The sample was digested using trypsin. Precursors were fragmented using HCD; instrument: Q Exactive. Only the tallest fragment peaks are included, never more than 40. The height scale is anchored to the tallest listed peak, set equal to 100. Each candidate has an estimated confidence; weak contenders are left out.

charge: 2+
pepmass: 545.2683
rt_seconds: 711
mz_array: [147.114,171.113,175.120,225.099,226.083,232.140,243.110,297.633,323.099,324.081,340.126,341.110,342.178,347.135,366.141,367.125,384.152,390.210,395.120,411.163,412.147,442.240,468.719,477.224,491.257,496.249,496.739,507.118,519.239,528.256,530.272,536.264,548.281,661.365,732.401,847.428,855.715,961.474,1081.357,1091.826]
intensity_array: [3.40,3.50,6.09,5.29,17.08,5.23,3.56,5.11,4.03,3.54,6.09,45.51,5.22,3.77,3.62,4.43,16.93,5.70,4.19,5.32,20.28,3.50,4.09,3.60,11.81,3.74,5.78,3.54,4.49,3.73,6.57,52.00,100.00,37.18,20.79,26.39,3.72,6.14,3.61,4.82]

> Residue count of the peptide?
Its length is 10 residues.

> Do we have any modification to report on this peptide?
No, nothing to report.

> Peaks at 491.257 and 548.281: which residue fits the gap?
A difference of 57.024 is observed; it matches glycine (G), residue mass 57.021.

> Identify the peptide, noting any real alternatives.
QNDALGTTNR (prob. 99%)

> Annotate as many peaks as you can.
  175.120 y1+ +R
  390.210 y3+ +TN
  491.257 y4+ +T
  548.281 y5+ +G
  661.365 y6+ +L
  732.401 y7+ +A
  847.428 y8+ +D
  961.474 y9+ +N
  243.110 b2+ +QN
  530.272 y5-H2O+
  225.099 b2-H2O+
  226.083 b2-NH3+
  340.126 b3-H2O+
  341.110 b3-NH3+
  411.163 b4-H2O+
  412.147 b4-NH3+
  536.264 precursor-H2O++
  171.113 int(LG)

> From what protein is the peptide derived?
FMN-binding glutamate synthase family protein (THSYN_04270, A0A2K8U3U2), residues 7 to 16.

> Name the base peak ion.
What appears at m/z 548.281 is y5+, namely the last 5 residues (GTTNR), charge 1+.

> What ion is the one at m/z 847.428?
The signal at m/z 847.428 is annotated y8+: the last 8 residues (DALGTTNR), charge 1+.

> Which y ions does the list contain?
y1, y3, y4, y5, y6, y7, y8 and y9.